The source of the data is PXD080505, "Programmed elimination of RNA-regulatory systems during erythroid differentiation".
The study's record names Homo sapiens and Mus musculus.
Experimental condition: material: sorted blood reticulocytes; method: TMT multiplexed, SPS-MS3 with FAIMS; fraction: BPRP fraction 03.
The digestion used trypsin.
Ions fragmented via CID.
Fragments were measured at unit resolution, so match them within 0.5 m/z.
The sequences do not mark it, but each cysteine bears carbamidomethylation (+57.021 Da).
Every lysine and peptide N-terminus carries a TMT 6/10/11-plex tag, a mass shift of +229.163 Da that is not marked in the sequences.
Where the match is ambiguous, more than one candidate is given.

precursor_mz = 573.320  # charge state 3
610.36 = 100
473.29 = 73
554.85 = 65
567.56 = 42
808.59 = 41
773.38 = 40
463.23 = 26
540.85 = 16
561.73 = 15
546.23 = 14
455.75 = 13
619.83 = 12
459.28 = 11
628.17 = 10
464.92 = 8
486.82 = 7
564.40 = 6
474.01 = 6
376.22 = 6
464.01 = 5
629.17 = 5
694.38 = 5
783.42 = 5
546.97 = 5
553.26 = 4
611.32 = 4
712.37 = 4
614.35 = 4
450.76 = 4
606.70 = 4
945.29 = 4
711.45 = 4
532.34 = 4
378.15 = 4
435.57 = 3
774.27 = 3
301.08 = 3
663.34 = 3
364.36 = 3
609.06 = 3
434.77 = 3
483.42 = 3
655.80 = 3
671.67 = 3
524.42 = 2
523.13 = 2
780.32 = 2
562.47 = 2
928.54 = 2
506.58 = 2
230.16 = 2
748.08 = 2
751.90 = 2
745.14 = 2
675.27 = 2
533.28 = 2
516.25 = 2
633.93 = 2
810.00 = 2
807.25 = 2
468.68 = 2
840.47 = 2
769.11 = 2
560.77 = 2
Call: GFFLNHYFSK
Confidence: secure
Modified residues: only the fixed ones
Theoretical neutral mass: 1716.9394 Da
Share of listed intensity explained: 70%
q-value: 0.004
From protein: Prostaglandin reductase-3 (Ptgr3, Q8BGC4)
Position in protein: 302-311
Precursor neutral mass: 1716.938 Da
Explained peaks:
* 610.36 = y3+
* 473.29 = b6++
* 554.85 = b7++
* 567.56 = precursor-H2O+++
* 808.59 = b5+
* 773.38 = y4+
* 463.23 = y2+
* 546.23 = b7-NH3++ or b7-H2O++
* 455.75 = y5++
* 628.17 = b8++
* 376.22 = y1+
* 694.38 = b4+
* 553.26 = a3+
* 611.32 = y3+ isotope
* 774.27 = y4+ isotope